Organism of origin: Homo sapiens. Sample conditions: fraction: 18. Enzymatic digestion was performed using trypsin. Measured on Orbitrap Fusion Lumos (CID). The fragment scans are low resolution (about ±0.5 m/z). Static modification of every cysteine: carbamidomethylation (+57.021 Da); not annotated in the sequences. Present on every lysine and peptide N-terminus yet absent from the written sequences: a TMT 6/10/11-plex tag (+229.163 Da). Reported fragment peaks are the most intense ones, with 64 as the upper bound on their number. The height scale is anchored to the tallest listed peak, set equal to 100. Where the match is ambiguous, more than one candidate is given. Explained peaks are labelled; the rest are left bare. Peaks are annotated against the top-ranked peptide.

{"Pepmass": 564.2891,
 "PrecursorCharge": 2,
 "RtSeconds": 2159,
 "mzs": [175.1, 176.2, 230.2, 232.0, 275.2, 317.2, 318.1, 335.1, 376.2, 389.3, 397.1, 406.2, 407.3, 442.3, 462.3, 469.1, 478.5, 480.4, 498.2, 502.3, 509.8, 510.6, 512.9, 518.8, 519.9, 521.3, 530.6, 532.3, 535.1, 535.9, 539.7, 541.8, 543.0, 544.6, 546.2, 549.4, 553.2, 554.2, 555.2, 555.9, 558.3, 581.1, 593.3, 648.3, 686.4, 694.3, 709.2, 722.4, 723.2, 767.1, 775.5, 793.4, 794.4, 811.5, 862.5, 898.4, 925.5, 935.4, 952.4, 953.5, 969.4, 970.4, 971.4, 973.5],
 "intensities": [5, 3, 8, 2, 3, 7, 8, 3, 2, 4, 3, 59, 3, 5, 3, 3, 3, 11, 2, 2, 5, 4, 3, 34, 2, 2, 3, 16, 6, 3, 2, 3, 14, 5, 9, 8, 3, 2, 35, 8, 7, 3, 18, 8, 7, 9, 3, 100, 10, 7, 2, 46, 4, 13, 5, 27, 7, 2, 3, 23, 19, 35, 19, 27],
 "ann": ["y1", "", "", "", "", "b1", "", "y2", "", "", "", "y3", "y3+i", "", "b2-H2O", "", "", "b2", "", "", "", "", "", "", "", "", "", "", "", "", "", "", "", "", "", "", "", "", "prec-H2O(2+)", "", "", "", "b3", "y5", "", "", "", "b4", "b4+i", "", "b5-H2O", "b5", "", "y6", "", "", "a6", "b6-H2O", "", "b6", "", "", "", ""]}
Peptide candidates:
1. SYLEACR, 99%
Elemental formula: C45[13C]4H79N12[15N]O15S | Calculated mass: 1126.5644 Da | Precursor error: -0.7 ppm | Matched intensity: 50% | Backbone bonds with an ion: 6 of 6 | Stretches of unproven order: none